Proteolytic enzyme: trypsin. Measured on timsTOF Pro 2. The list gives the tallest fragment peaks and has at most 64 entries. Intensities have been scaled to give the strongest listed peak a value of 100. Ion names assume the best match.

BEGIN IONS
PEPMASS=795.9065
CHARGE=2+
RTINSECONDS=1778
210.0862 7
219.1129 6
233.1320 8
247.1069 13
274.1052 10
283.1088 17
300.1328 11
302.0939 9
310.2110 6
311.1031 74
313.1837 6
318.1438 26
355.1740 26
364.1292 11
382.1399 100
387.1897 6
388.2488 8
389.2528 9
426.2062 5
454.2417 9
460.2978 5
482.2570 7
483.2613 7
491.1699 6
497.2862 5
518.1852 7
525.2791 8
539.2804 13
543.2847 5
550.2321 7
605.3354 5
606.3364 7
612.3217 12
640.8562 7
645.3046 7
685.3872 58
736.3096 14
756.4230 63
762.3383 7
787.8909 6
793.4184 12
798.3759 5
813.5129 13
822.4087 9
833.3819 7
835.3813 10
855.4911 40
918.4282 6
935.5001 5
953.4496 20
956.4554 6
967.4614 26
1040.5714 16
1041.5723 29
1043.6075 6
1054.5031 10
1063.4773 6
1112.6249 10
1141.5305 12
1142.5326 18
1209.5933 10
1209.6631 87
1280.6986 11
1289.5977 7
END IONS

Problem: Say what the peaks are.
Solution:
685.3872  y6
756.4230  y7 +A
855.4911  y8 +V
1041.5723  y9 +W
1209.6631  y11 +PA
605.3354  y11++
1280.6986  y12 +A
640.8562  y12++
311.1031  b2 +M[Oxidation]Y
382.1399  b3 +A
550.2321  b5 +PA
736.3096  b6 +W
835.3813  b7 +V
247.1069  b2-CH4SO
318.1438  b3-CH4SO
364.1292  b3-H2O
283.1088  a2
355.1740  internal-PAW
454.2417  internal-PAWV
525.2791  internal-PAWVA
539.2804  internal-PEALQ

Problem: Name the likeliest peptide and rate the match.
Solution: M[Oxidation]YAPAWVAPEALQK [99%]
Probably mixed in: DGEFSTC[Carbamidomethyl]FTELQR, 2+, precursor 795.35. Ions: y6 793.4184, y7 953.4496, y8 1054.5031, y9 1141.5305